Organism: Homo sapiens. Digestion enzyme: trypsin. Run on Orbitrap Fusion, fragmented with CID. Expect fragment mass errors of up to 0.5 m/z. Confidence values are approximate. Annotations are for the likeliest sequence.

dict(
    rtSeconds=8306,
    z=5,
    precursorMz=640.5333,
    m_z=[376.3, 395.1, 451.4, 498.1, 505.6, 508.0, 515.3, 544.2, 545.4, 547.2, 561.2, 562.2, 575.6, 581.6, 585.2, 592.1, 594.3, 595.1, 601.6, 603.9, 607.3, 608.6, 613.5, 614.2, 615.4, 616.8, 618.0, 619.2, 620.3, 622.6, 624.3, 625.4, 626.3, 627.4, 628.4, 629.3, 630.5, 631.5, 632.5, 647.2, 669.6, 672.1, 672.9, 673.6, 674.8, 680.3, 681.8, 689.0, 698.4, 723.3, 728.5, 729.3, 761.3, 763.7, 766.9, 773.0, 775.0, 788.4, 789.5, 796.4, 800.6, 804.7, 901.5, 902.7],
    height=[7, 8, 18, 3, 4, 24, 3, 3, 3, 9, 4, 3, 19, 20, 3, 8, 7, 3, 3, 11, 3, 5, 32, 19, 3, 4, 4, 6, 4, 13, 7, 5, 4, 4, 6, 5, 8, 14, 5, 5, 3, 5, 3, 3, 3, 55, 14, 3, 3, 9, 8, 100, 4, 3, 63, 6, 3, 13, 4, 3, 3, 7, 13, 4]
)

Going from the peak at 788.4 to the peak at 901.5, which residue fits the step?
The distance between the peaks is 113.1, which fits the residue mass of leucine or isoleucine (L/I), 113.1.

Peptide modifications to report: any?
Yes (a TMT 6/10/11-plex tag on the N-terminus and a TMT 6/10/11-plex tag on K24).

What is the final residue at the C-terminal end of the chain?
Lysine (K).

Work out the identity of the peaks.
729.3: y17(3+)
766.9: y18(3+)
680.3: y16(3+)
613.5: y14(3+)
508.0: b7(2+)
581.6: b8(2+)
451.4: b6(2+)
788.4: b5
901.5: b6
376.3: y1
628.4: y3
789.5: b5 iso1

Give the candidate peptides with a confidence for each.
(tmt)-SVEGWILFVTGVHEEATEEDIHDK(tmt) [99%]